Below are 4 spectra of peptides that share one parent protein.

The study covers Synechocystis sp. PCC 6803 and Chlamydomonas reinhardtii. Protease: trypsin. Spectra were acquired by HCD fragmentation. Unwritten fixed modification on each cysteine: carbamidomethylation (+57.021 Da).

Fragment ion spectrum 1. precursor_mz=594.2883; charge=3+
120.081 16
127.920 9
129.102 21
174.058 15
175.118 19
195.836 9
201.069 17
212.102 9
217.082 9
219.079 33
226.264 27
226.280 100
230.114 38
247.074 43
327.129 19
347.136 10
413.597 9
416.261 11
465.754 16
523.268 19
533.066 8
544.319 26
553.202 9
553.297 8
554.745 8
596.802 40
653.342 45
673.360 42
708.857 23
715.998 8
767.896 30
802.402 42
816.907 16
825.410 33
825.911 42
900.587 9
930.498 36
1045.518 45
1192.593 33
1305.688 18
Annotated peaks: 120.081 = imm. F, 175.118 = y1, 212.102 = internal TQ-H2O, 217.082 = internal DT, 219.079 = a2, 230.114 = internal TQ, 247.074 = b2, 416.261 = y3, 465.754 = y7^2, 523.268 = y8^2, 544.319 = y4, 554.745 = b9^2, 596.802 = y9^2, 653.342 = y10^2, 673.360 = y5, 708.857 = y11-NH3^2, 767.896 = y12^2, 802.402 = y6, 825.410 = y13^2, 825.911 = y13^2 M+1, 930.498 = y7, 1045.518 = y8, 1192.593 = y9, 1305.688 = y10
Best candidate: MDTQLFDKEEQLQR
Probability correct: 0.99
Alternative assignments: -

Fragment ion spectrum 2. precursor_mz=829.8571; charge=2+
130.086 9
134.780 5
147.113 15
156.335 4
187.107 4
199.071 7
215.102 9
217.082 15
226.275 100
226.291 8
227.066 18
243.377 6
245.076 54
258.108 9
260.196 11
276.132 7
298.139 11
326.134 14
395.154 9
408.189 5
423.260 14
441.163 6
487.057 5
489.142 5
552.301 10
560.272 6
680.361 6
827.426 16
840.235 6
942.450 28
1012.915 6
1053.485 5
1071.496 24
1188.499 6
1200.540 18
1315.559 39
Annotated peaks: 130.086 = y1-NH3, 147.113 = y1, 187.107 = internal DV-CO, 215.102 = internal DV, 217.082 = a2, 227.066 = b2-H2O, 245.076 = b2, 258.108 = internal QE, 260.196 = y2, 276.132 = internal FQ, 326.134 = b3-H2O, 423.260 = y3, 441.163 = b4-H2O, 489.142 = internal DEED, 552.301 = y4, 680.361 = y5, 827.426 = y6, 942.450 = y7, 1053.485 = y8-H2O, 1071.496 = y8, 1200.540 = y9, 1315.559 = y10
Best candidate: EDVDEEDFQEYLK
Probability correct: 0.99
Alternative assignments: -

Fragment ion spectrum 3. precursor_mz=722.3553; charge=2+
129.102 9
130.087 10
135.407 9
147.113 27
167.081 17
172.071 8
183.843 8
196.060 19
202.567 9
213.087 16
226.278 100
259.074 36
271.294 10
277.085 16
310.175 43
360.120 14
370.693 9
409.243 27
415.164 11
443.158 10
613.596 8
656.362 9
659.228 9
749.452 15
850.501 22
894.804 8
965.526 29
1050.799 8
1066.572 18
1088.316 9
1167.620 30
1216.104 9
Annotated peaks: 129.102 = y1-H2O, 130.087 = y1-NH3, 147.113 = y1, 213.087 = b2-CH4SO, 259.074 = b2-H2O, 277.085 = b2, 310.175 = y2, 360.120 = b3-H2O, 409.243 = y3, 749.452 = y6, 850.501 = y7, 965.526 = y8, 1066.572 = y9, 1167.620 = y10
Best candidate: EM(ox)TTDTVQIVYK
Probability correct: 0.99
Alternative assignments: -

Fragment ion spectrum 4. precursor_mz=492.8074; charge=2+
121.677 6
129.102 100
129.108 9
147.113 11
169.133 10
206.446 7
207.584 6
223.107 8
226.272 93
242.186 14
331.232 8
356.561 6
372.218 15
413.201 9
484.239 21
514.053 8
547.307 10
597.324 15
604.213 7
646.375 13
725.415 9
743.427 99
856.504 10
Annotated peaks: 129.102 = y1-H2O, 147.113 = y1, 242.186 = b2, 331.232 = y3, 372.218 = y7^2, 413.201 = internal PVTD, 484.239 = internal PVTDA, 547.307 = y5, 597.324 = internal PVTDAI, 646.375 = y6, 725.415 = b7, 743.427 = y7, 856.504 = y8
Best candidate: KLPVTDAIK
Probability correct: 0.99
Alternative assignments: -

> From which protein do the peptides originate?
Sigma 54 modulation/S30EA ribosomal protein C-terminal domain-containing protein (CHLRE_05g237450v5, A0A2K3DSW0, Chlamydomonas reinhardtii).

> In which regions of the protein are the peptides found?
KLPVTDAIK (78-86), EDVDEEDFQEYLK (185-197), MDTQLFDKEEQLQR (201-214), EMTTDTVQIVYK (259-270).

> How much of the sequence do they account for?
48 of 285 residues, which is 17%.